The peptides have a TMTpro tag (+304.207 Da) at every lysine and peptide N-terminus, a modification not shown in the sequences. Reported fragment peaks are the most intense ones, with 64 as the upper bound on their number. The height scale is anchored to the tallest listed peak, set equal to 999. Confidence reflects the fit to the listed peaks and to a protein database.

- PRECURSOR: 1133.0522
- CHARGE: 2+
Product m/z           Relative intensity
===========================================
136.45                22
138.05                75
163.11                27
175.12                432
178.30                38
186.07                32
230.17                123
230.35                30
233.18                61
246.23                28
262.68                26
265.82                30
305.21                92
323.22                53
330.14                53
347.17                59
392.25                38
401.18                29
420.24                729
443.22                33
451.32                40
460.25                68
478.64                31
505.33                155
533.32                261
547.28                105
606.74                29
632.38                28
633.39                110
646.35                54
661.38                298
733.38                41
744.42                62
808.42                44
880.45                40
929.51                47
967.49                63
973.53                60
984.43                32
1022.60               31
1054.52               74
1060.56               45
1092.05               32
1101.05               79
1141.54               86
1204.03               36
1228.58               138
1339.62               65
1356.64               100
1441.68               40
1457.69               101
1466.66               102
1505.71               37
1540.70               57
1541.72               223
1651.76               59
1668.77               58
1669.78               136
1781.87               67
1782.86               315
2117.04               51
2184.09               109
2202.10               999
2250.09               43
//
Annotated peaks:
175.12 y1
347.17 y3
460.25 y4
547.28 y5
646.35 y6
733.38 y7
880.45 y8
967.49 y9
1054.52 y10
1141.54 y11
1228.58 y12
1356.64 y13
1457.69 y14
420.24 b1
533.32 b2
661.38 b3
808.42 b4
330.14 y3-NH3
443.22 y4-NH3
1339.62 y13-NH3
1668.77 y16-CH4SO
1781.87 y17-CH4SO
744.42 b4-CH4SO
973.53 b6-CH4SO
1060.56 b7-CH4SO
392.25 a1
505.33 a2
633.39 a3
1101.05 precursor-CH4SO 2+
305.21 whole tag
Putative peptide: DIQM[Oxidation]TQSSSSFSVSLGDR
Assignment confidence: very high
Modifications: oxidation on M4
Chemical formula: C87[13C]7H154N24[15N]2O36S
Theoretical neutral mass: 2264.0915 Da
Intensity explained: 54%
Cleavages seen: 16 of 17
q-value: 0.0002
Observed mass: 2264.090 Da
Order not shown by the fragments: G16-D17

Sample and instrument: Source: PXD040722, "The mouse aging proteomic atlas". The sample was taken from Mus musculus. Sample conditions: strain: C57BL/6J; genotype: wild type; mixed in run: ages 6, 15, 24 and 30 months. Protease: trypsin. The instrument used was Orbitrap Fusion Lumos.